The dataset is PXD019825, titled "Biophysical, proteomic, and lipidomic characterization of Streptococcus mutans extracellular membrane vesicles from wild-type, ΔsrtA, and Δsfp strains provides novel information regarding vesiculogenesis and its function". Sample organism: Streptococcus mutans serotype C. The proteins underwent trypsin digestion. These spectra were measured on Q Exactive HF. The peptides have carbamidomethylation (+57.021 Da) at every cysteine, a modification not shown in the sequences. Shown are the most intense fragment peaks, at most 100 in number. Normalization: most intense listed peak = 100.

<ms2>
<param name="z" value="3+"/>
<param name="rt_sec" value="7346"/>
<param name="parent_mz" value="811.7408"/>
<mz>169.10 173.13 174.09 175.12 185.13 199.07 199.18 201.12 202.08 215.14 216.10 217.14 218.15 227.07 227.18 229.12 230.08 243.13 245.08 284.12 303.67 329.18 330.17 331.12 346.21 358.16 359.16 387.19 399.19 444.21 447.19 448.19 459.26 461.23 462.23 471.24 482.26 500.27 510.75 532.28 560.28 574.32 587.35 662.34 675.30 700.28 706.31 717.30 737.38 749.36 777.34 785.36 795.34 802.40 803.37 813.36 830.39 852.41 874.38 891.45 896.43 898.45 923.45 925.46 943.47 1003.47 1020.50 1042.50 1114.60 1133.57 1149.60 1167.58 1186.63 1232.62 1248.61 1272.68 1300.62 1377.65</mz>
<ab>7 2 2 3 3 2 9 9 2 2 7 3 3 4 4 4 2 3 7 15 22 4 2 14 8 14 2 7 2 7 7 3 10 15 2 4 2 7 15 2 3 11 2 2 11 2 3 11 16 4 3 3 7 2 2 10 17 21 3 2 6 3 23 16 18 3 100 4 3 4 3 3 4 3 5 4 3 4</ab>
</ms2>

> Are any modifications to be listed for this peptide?
No modification to report.

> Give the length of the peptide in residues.
Length: 22 residues.

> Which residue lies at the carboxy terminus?
K = lysine.

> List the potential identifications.
TNDLGTDILIEDIPADYLDQAK (prob. 0.99)

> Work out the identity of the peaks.
169.10	PA internal
199.07	b2-NH3
199.18	IL-CO internal
201.12	y2-NH3
202.08	ND-CO internal
215.14	IE-CO internal
216.10	b2
218.15	y2
227.07	ED-H2O internal
227.18	IL internal
229.12	DL internal
230.08	ND internal
243.13	IE internal
245.08	ED internal
284.12	PAD internal
329.18	y3-NH3
330.17	TDI internal
331.12	b3
346.21	y3
358.16	IED internal
387.19	DLGT internal
444.21	b4
447.19	PADY internal
461.23	y4
462.23	y8^2+
471.24	LIED internal
510.75	y9^2+
560.28	PADYL internal
574.32	y5
675.30	PADYLD internal
700.28	b7-NH3
717.30	b7
737.38	y6
802.40	a8
813.36	b8-NH3
830.39	b8
852.41	y7
923.45	y8
925.46	b9-H2O
943.47	b9
1003.47	y9-NH3
1020.50	y9
1133.57	y10
1167.58	b11-H2O
1248.61	y11
1300.62	b12
1377.65	y12

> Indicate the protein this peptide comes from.
Elongation factor G (fusA, Q8DVV4), residues 187 to 208.